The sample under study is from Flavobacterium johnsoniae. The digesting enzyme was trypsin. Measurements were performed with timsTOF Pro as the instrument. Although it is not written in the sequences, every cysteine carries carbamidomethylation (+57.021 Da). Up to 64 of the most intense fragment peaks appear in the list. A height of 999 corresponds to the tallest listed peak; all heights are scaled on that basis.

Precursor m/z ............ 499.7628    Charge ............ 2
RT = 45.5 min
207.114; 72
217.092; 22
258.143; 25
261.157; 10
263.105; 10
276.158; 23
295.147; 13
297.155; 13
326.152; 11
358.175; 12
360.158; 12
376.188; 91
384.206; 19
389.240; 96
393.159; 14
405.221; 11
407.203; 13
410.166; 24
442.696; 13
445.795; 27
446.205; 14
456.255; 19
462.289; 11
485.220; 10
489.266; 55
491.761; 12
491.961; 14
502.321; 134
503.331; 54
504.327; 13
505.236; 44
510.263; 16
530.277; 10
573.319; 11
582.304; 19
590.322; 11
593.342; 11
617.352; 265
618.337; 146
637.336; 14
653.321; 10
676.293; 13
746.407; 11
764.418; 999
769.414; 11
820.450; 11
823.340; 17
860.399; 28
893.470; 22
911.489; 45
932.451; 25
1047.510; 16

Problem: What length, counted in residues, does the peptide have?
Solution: It has 8 residues.

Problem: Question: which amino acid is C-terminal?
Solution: Residue: lysine (K).

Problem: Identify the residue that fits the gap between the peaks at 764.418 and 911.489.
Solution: Observed difference: 147.071. Matching residue: phenylalanine (F). Residue mass: 147.068.

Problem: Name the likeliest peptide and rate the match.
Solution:
1) SFFDIIEK | 99%

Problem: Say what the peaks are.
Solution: a2 at 207.114; y2-H2O at 258.143; internal-FD at 263.105; y2 at 276.158; internal-FF at 295.147; internal-FDI at 376.188; y3 at 389.240; y7++ at 456.255; y4 at 502.321; y5 at 617.352; y6-H2O at 746.407; y6 at 764.418; y7-H2O at 893.470; y7 at 911.489

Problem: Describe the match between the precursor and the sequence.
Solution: m/z (calc) = 499.7633; error = -1.0 ppm.

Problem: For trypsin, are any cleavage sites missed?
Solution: Zero missed sites.